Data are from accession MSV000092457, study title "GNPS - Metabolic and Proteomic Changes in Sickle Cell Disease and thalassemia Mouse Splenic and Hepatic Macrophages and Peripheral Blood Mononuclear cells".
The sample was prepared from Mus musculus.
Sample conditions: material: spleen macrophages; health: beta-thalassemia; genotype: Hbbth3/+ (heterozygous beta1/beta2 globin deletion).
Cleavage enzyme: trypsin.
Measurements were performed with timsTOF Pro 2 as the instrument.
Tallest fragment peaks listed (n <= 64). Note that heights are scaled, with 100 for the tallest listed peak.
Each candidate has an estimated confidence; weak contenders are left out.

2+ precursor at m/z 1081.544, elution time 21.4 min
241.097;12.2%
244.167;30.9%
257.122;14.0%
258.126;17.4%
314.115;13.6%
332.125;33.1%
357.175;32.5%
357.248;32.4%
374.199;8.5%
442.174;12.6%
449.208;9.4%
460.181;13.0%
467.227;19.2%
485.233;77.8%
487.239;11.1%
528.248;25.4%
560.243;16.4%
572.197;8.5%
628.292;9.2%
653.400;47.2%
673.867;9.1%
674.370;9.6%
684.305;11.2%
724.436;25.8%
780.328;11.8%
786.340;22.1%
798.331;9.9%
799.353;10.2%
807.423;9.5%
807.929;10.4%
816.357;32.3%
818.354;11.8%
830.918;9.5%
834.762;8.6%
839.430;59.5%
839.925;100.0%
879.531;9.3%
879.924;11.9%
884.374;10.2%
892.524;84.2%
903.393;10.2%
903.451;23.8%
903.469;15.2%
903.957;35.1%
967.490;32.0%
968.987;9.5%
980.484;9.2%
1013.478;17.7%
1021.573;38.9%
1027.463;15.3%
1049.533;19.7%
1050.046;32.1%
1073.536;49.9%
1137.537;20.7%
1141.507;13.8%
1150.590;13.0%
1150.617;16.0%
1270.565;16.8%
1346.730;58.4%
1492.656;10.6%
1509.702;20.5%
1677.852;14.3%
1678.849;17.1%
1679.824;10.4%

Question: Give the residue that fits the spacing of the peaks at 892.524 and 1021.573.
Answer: A difference of 129.049 is observed; it matches glutamate (E), residue mass 129.043.

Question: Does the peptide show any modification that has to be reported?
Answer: Yes, as follows: oxidation on M7.

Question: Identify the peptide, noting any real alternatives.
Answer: EVQQPSM[Oxidation]PVEEPAAPAQLPK - 99%

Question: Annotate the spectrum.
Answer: {"839.925": "y16++ 13C", "892.524": "y9", "485.233": "b4", "839.430": "y16++", "1346.730": "y13", "653.400": "y6", "1021.573": "y10", "903.957": "y17++ 13C", "332.125": "PSM[Oxidation] internal", "357.175": "b3", "357.248": "y3", "816.357": "b7", "967.490": "y18++", "244.167": "y2", "724.436": "y7", "528.248": "PSM[Oxidation]PV internal", "903.451": "y17++", "1509.702": "b14", "467.227": "b4-H2O", "1678.849": "y16 13C", "1270.565": "b11", "1150.617": "y11", "1677.852": "y16", "1141.507": "b10", "314.115": "PSM[Oxidation]-H2O internal", "1492.656": "b14-NH3", "798.331": "b7-H2O", "674.370": "y13++ 13C", "830.918": "y16-NH3++", "673.867": "y13++"}